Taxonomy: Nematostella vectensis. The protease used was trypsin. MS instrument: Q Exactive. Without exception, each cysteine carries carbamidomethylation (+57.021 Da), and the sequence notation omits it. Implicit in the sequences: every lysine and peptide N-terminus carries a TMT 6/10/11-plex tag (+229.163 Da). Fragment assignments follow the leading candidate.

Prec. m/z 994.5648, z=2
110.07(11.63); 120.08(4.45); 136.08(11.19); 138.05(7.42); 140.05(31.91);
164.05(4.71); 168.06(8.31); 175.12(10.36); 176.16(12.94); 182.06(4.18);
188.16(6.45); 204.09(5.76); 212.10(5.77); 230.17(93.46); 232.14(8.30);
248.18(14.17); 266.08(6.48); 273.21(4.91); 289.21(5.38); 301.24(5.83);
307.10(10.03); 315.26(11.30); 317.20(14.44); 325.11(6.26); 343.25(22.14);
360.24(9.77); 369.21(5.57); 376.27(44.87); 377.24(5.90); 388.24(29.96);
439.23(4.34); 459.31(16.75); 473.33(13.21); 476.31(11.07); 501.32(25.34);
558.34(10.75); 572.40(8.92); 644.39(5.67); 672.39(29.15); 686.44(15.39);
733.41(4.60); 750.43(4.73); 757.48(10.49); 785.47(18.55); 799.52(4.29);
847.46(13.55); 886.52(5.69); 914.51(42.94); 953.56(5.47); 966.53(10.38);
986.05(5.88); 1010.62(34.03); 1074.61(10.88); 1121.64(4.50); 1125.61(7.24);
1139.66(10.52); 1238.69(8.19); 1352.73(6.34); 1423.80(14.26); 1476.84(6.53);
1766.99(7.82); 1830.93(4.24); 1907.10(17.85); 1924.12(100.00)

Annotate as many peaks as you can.
230.17 tag ion | 376.27 y1 | 914.51 b7 | 1010.62 y7-CH4SO | 388.24 b2 | 672.39 b5 | 501.32 b3 | 785.47 b6 | 459.31 y2-CH4SO | 686.44 y4-CH4SO | 317.20 b1 | 1423.80 y11-CH4SO | 473.33 a3 | 1074.61 y7 | 558.34 b4 | 1139.66 y8-CH4SO | 757.48 a6 | 360.24 a2 | 572.40 y3-CH4SO | 1238.69 b10 | 1125.61 b9 | 1352.73 b11 | 986.05 parent-NH3++ | 886.52 a7 | 644.39 a5 | 289.21 a1 | 750.43 y4 | 733.41 y4-NH3 | 439.23 int PNIN | 799.52 y5-CH4SO

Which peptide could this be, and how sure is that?
#1 SAIGNIEPNINLM(+15.99)K - confident

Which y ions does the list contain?
y1, y4 and y7.

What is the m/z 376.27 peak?
m/z 376.27 corresponds to y1, i.e. the last residue (K), charge 1+.